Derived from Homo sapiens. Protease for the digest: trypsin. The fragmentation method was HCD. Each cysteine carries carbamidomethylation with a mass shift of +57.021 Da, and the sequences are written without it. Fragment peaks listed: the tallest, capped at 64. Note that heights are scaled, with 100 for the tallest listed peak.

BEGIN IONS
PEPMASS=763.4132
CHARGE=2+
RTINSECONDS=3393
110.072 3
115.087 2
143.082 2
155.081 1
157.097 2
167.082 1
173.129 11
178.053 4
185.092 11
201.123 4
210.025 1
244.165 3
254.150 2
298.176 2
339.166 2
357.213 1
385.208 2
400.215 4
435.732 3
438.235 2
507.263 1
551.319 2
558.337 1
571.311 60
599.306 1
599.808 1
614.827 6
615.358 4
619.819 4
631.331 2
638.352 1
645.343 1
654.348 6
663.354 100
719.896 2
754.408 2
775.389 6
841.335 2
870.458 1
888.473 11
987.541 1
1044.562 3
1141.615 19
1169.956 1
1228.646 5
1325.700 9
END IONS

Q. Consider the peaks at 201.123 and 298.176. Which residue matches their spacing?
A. The observed gap, 97.053, agrees with the residue mass of proline (P), 97.053.

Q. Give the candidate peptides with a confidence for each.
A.
  SLPSPGVLCGSARPK (prob. 0.99)

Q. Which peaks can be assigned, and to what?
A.
internal PG: 155.081
internal GV: 157.097
internal PS-H2O: 167.082
a2: 173.129
internal PS: 185.092
b2: 201.123
y2: 244.165
internal PGV: 254.150
b3: 298.176
internal PSPG: 339.166
a4: 357.213
b4: 385.208
y8-H2O²⁺: 435.732
internal PSPGV: 438.235
internal PSPGVL: 551.319
y5: 558.337
y11²⁺: 571.311
y12²⁺: 614.827
y6: 615.358
b7: 638.352
y13-H2O²⁺: 654.348
y13²⁺: 663.354
y14²⁺: 719.896
precursor-H2O²⁺: 754.408
y7: 775.389
y8-H2O: 870.458
y8: 888.473
y9: 987.541
y10: 1044.562
y11: 1141.615
y12: 1228.646
y13: 1325.700